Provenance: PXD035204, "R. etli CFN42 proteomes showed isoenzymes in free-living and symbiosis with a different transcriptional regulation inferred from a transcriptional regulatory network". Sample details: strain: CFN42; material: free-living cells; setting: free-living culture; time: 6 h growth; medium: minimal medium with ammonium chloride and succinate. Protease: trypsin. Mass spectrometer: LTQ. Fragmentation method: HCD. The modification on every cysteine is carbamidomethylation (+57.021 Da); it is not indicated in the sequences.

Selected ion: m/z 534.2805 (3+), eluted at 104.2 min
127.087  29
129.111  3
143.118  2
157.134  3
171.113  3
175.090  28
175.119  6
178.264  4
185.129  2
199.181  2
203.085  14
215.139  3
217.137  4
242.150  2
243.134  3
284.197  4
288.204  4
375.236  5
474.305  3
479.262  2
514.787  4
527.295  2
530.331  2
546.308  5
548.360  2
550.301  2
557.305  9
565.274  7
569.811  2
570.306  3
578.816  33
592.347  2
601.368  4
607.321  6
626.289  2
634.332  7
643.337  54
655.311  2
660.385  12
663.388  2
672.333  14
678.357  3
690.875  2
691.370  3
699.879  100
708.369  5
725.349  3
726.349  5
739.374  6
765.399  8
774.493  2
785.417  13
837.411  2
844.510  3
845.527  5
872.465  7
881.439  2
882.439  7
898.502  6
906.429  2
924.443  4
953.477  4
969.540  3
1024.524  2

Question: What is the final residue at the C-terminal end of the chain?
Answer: R, that is, arginine.

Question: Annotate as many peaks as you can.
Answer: y1 +R = 175.12, y3 +LS = 375.24, y4 +V = 474.31, y5 +W = 660.39, y7 +PD = 872.47, y8 2+ +R = 514.79, y9 2+ +Q = 578.82, y10 2+ +E = 643.34, y11 2+ +I = 699.88, y12 2+ +M = 765.40, b2 +AM = 203.09, y9-H2O 2+ = 569.81, y9-NH3 2+ = 570.31, y10-H2O 2+ = 634.33, y11-H2O 2+ = 690.88, y11-NH3 2+ = 691.37, a2 = 175.09, IE-CO internal = 215.14, IE internal = 243.13, IEQR internal = 527.30

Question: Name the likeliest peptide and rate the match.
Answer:
* AMIEQRPDWVLSR - 0.99
Further peaks fit a co-eluting peptide: GHIADAISETGFEVR, 3+, precursor 534.60. Ions: y4 = 550.30, b6 = 565.27, y5 = 607.32, b7 = 678.36, y6 = 708.37, y7 = 837.41, y8 = 924.44